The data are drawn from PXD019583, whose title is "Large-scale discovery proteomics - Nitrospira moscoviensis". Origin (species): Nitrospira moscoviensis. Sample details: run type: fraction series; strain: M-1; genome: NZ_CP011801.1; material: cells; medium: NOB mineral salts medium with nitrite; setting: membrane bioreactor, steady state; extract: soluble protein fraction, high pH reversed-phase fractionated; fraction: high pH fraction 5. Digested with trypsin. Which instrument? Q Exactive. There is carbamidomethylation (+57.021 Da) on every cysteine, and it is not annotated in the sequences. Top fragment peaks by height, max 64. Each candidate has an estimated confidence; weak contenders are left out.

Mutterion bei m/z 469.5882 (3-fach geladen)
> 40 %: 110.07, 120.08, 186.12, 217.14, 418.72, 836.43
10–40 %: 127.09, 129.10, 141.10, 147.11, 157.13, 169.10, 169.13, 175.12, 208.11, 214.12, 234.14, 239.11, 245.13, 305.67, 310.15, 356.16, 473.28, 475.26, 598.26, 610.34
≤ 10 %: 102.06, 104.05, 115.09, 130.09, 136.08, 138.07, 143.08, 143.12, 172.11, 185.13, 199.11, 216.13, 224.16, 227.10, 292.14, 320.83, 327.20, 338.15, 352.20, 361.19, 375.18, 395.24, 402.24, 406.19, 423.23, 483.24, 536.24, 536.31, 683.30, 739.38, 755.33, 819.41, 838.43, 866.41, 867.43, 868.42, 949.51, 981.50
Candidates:
1. NVLMLPEHAVQR | 99%
PTMs: none
Elemental formula: C61H103N19O17S
Calculated monoisotopic mass: 1405.7500 Da
Bonds covered: 9 of 11
Protein: Putative Heavy metal efflux system, membrane fusion protein (NITMOv2_2615, A0A0K2GDK0)
Position in protein: 371-382
Taxon: Nitrospira moscoviensis
Precursor neutral mass: 1405.743 Da
Order not shown by the fragments: N1-V2, V10-Q11
Peak labels: 102.06 E immonium, 104.05 M immonium, 110.07 H immonium, 175.12 y1, 186.12 a2, 199.11 internal-PE-CO, 214.12 b2, 217.14 internal-LM-CO, 227.10 internal-PE, 245.13 internal-LM, 305.67 y5(2+), 327.20 b3, 338.15 internal-EHA, 361.19 y6-H2O(2+), 402.24 y3, 418.72 y7(2+), 473.28 y4, 475.26 y8(2+), 610.34 y5, 739.38 y6, 819.41 y7-NH3, 836.43 y7, 949.51 y8